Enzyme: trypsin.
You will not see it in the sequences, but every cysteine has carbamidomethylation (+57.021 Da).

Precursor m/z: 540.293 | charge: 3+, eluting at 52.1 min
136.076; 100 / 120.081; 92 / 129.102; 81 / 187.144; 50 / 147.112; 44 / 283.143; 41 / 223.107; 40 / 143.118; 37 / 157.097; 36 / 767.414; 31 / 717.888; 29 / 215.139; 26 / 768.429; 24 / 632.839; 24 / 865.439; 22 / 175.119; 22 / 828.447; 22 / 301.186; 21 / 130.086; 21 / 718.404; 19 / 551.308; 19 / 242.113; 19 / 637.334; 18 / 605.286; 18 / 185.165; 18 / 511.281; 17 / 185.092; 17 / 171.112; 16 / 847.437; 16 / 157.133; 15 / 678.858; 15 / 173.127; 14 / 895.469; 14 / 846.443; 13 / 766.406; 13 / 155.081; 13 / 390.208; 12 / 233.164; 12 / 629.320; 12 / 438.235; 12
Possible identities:
* SPGIYYGIAHDKLGK 0.99
PTMs: none; Elemental formula: C75H115N19O21; Calculated monoisotopic mass: 1617.8515 Da; Explained intensity: 41%; Bonds covered: 7 of 14; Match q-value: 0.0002; Stretches of unproven order: Y6-I8, A9-G14
Peak annotations:
136.076; 100 Imm-Y / 120.081; 92 ? / 129.102; 81 y1-H2O / 187.144; 50 ? / 147.112; 44 y1 / 283.143; 41 ? / 223.107; 40 ? / 143.118; 37 ? / 157.097; 36 a2 / 767.414; 31 ? / 717.888; 29 y13++ / 215.139; 26 ? / 768.429; 24 y7 / 632.839; 24 y11++ / 865.439; 22 ? / 175.119; 22 ? / 828.447; 22 ? / 301.186; 21 ? / 130.086; 21 y1-NH3 / 718.404; 19 ? / 551.308; 19 y10++ / 242.113; 19 b3 / 637.334; 18 ? / 605.286; 18 ? / 185.165; 18 ? / 511.281; 17 y14+++ / 185.092; 17 b2 / 171.112; 16 ? / 847.437; 16 ? / 157.133; 15 ? / 678.858; 15 ? / 173.127; 14 ? / 895.469; 14 ? / 846.443; 13 ? / 766.406; 13 y14++ / 155.081; 13 ? / 390.208; 12 ? / 233.164; 12 ? / 629.320; 12 ? / 438.235; 12 ?